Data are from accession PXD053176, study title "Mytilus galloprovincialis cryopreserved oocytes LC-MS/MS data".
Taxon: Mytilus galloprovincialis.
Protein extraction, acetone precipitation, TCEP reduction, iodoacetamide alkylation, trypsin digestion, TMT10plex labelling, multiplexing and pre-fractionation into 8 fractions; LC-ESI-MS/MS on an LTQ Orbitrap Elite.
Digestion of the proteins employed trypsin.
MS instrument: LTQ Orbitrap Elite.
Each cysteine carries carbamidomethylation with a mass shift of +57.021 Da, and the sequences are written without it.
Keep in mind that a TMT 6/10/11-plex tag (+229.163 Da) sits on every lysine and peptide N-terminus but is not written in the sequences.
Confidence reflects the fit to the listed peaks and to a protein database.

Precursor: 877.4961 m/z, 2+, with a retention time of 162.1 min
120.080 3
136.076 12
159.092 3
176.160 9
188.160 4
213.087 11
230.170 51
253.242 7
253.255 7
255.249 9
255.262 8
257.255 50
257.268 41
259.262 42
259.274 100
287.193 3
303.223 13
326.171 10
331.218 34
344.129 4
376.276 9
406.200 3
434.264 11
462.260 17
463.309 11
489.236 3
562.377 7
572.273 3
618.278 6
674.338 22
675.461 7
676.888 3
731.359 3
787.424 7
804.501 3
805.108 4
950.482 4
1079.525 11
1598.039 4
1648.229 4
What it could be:
  TMPDLYELVSK [near certain, 99%]
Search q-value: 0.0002; Measured neutral mass: 1752.978 Da; Residues whose order the peaks leave open: P3-D4
What each peak is:
- Imm-Y, 136.08
- intact tag, 230.17
- a1, 303.22
- internal-PDL, 326.17
- b1, 331.22
- internal-MPD, 344.13
- y1, 376.28
- internal-LYE, 406.20
- a2, 434.26
- b2, 462.26
- y2, 463.31
- internal-PDLY, 489.24
- y3, 562.38
- internal-PDLYE, 618.28
- b4, 674.34
- y4, 675.46
- internal-PDLYEL, 731.36
- b5, 787.42
- y5, 804.50
- b6, 950.48
- b7, 1079.53